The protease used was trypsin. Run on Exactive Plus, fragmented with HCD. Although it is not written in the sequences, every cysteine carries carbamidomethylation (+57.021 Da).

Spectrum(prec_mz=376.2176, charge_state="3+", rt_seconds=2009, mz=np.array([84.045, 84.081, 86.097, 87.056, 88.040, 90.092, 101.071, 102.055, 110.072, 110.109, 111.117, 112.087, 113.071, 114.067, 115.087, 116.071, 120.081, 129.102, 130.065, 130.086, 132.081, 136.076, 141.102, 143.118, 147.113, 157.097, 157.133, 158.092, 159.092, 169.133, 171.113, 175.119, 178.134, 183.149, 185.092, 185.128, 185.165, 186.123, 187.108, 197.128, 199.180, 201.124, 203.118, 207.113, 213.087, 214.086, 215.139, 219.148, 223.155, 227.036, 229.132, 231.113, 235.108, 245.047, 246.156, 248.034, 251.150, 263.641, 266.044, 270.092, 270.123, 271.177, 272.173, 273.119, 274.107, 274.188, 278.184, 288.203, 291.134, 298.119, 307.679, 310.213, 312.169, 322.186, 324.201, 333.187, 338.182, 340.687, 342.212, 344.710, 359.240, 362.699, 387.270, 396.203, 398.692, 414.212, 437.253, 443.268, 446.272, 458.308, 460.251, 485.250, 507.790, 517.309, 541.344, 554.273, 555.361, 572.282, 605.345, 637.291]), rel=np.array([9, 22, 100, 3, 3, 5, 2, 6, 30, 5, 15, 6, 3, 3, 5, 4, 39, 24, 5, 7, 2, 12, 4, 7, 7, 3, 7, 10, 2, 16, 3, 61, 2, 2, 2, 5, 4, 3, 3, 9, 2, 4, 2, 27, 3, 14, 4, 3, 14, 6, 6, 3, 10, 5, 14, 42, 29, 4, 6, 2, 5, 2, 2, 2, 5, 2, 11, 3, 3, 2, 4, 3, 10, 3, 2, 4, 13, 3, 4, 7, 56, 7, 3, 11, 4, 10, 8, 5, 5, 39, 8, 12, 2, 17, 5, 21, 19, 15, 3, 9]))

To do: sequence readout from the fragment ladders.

Precursor m/z = 376.2176, charge = 3+, neutral mass = 1125.631 Da.

Series: y; read from: C-terminus; start: water plus a proton (19.018):
y1 175.119: +156.101 = R
y2 246.156: +71.037 = A
y3 359.240: +113.084 = L/I
y4 458.308: +99.068 = V
y5 555.361: +97.053 = P
Subtracting the last y ion from MH+: 571.28 = an unresolved gap

b series | from N-terminus | start H+ (1.007):
b2 251.150: +250.143 = a gap that could be H + L/I
b3 414.212: +163.062 = Y
b4 485.250: +71.038 = A
b5 572.282: +87.032 = S

Sequence with mass gaps: [250.143 Da]YASPVLAR. Mass does not tell L from I, so L stands for either.

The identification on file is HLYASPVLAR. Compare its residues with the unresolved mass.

Gap 250.143 -> HL (250.143)
Total: 1125.629 Da calculated, 1125.631 Da from the precursor.

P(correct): 0.99
What each peak is:
| m/z | ion |
|---|---|
| 86.10 | Imm-L/I |
| 110.07 | Imm-H |
| 112.09 | Imm-R-NH3 |
| 136.08 | Imm-Y |
| 157.10 | int SP-CO |
| 157.13 | int LA-CO |
| 158.09 | y1-NH3 |
| 169.13 | int PV-CO |
| 175.12 | y1 |
| 185.09 | int SP |
| 185.13 | int LA |
| 197.13 | int PV |
| 207.11 | int YA-CO |
| 223.16 | a2 |
| 229.13 | y2-NH3 |
| 235.11 | int YA |
| 246.16 | y2 |
| 251.15 | b2 |
| 278.18 | y5^2+ |
| 310.21 | int PVL |
| 342.21 | y3-NH3 |
| 359.24 | y3 |
| 396.20 | b3-H2O |
| 414.21 | b3 |
| 458.31 | y4 |
| 485.25 | b4 |
| 554.27 | b5-H2O |
| 555.36 | y5 |
| 572.28 | b5 |